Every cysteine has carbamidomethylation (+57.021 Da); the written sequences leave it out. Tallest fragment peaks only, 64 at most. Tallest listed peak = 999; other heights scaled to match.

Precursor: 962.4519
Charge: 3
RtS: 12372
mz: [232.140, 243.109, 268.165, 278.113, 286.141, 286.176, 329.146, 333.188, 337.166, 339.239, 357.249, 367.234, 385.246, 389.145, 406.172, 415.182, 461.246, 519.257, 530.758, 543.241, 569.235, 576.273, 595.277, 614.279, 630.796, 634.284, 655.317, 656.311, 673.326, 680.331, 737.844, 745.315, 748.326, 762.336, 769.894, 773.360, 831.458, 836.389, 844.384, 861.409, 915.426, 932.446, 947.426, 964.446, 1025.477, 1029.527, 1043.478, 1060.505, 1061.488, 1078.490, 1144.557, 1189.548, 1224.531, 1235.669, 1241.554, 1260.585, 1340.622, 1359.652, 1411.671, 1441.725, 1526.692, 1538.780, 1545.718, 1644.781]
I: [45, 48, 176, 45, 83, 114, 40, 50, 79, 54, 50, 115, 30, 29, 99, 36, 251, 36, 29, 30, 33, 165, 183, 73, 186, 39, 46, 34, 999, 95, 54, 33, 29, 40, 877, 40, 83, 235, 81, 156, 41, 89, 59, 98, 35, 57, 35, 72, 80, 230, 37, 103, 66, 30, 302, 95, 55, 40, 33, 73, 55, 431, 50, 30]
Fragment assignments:
* 232.14 = y2 +GR
* 333.19 = y3 +T
* 461.25 = y5 +GA
* 576.27 = y6 +N[+0.9840]
* 673.33 = y7 +P
* 337.17 = y7++
* 836.39 = y8 +Y
* 964.45 = y9 +Q
* 1078.49 = y10 +N
* 1241.55 = y11 +Y
* 1340.62 = y12 +V
* 1411.67 = y13 +A
* 1526.69 = y14 +D
* 519.26 = b5
* 634.28 = b6 +D
* 762.34 = b7 +Q
* 861.41 = b8 +V
* 932.45 = b9 +A
* 1060.51 = b10 +Q
* 1189.55 = b11 +E
* 1260.59 = b12 +A
* 1359.65 = b13 +V
* 1545.72 = b15 +DA
* 1644.78 = b16 +V
* 655.32 = y7-H2O
* 947.43 = y9-NH3
* 1224.53 = y11-NH3
* 745.32 = b7-NH3
* 844.38 = b8-NH3
* 915.43 = b9-NH3
* 1043.48 = b10-NH3
* 243.11 = internal NQ
* 278.11 = internal NY
* 286.14 = internal AVD
* 329.15 = internal AQE
* 406.17 = internal YNQ
* 415.18 = internal EAVD
* 569.24 = internal YNQY
Likeliest peptide: LAGNYDQVAQEAVDAVYNQYPN[+0.9840]GATGR
Match probability: 99%
Mods: deamidation on N22
Formula: C124H185N35O45
Share of listed intensity explained: 57%
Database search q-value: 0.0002

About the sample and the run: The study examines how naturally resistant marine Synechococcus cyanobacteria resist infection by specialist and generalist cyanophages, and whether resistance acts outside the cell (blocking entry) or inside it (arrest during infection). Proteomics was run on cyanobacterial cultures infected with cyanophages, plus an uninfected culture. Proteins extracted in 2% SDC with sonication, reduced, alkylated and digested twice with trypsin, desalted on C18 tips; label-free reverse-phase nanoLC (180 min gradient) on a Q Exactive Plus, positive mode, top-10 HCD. The protease used was trypsin. Acquired with HCD fragmentation.